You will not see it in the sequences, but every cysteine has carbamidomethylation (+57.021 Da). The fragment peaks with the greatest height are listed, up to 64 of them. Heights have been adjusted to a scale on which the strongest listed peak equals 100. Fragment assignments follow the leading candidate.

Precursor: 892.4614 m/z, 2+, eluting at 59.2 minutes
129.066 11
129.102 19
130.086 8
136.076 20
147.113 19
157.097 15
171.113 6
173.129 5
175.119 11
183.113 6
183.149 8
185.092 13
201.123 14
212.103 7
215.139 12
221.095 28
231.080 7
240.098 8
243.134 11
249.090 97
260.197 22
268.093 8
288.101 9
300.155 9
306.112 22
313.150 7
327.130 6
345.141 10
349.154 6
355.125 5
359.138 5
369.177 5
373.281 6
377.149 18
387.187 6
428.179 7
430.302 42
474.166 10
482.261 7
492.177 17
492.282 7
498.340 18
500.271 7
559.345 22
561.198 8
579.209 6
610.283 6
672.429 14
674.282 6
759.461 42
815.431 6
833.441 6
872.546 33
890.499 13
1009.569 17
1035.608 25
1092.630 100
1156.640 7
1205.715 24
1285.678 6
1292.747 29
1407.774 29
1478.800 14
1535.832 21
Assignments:
ion	m/z
y1 +K	147.113
y2 +L	260.197
y3 +L	373.281
y4 +G	430.302
y5 +E	559.345
y6 +L	672.429
y7 +S	759.461
y8 +L	872.546
y9 +Y	1035.608
y10 +G	1092.630
y11 +L	1205.715
y12 +S	1292.747
y13 +D	1407.774
y14 +A	1478.800
y15 +G	1535.832
b2 +M[Oxidation]T	249.090
b3 +G	306.112
b4 +A	377.149
b5 +D	492.177
b6 +S	579.209
y1-H2O	129.102
y1-NH3	130.086
b2-CH4SO	185.092
b2-H2O	231.080
b3-H2O	288.101
b4-CH4SO	313.150
b4-H2O	359.138
b5-CH4SO	428.179
b5-H2O	474.166
b6-H2O	561.198
b7-H2O	674.282
a2	221.095
a4	349.154
int GA	129.066
int LG	171.113
int SL-CO	173.129
int SL-H2O	183.113
int SL	201.123
int LE-CO	215.139
int LE	243.134
int LEG	300.155
int TGAD	345.141
int ADSL	387.187
Imm-Y	136.076
Rank 1: M[Oxidation]TGADSLGYLSLEGLLK
Certainty: almost certain
Theoretical neutral mass: 1782.9074 Da | Precursor mass error: +0.5 ppm | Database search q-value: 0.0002 | Order not fixed by the main ion series: M1-T2

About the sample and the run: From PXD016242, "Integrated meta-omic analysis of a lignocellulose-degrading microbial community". Sample conditions: organism: SEM1b microbial consortium (Ruminiclostridium thermocellum, Coprothermobacter proteolyticus, Methanothermobacter thermautotrophicus and others); material: cells from culture; medium: spruce cellulose medium; time: 23 h. Proteins were cut into peptides with trypsin. The peptide ions were fragmented by HCD; the mass spectrometer was Q Exactive.